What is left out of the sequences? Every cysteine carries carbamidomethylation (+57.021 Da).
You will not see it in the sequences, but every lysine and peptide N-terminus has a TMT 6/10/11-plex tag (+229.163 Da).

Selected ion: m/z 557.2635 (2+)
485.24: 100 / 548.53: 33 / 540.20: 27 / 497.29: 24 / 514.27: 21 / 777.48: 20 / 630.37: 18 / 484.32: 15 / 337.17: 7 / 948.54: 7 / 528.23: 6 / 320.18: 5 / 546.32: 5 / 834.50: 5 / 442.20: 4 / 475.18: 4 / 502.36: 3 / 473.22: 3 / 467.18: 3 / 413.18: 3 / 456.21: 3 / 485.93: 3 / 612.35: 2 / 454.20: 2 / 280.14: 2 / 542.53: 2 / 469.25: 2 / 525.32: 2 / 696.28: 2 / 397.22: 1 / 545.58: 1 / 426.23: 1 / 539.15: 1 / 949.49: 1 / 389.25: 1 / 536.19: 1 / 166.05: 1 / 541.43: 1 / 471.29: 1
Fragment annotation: y2 280.14 | y3 337.17 | b3 502.36 | b5 630.37 | b6 777.48 | b7 834.50 | b8 948.54 | y3-NH3 320.18 | y4-NH3 467.18 | b3-NH3 485.24 | b3-H2O or y4 484.32 | p-H2O^2 548.53 | b8 isotope 949.49
Proposed peptide: SGQGAFGNM(+15.99)
Conf.: 0.99
Mods: oxidation on M9
Formula: C43[13C]4H73N12[15N]O16S
Calculated mass: 1112.5123 Da
Error: +0.1 ppm
Backbone bonds with an ion: 5 of 8
From protein: Large ribosomal subunit protein uL4 (RPL4, P36578)
Location: 87-95
Protein's organism: Homo sapiens
Specificity: one end was not made by the enzyme
Stretches of unproven order: S1-Q3, G4-A5

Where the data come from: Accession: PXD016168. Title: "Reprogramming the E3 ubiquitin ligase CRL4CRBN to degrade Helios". This sample is of Homo sapiens origin. Sample conditions: run type: fraction series; strain: Jurkat; material: cells; health: T-cell acute lymphoblastic leukemia cell line; time: 4 hours; tmt channels: vehicle (DMSO) x3, ALV1 1 µM, ALV2 1 µM; fraction: 23. Enzyme: trypsin. Data were collected with CID fragmentation on Orbitrap Fusion Lumos. Fragments were measured at unit resolution, so match them within 0.5 m/z.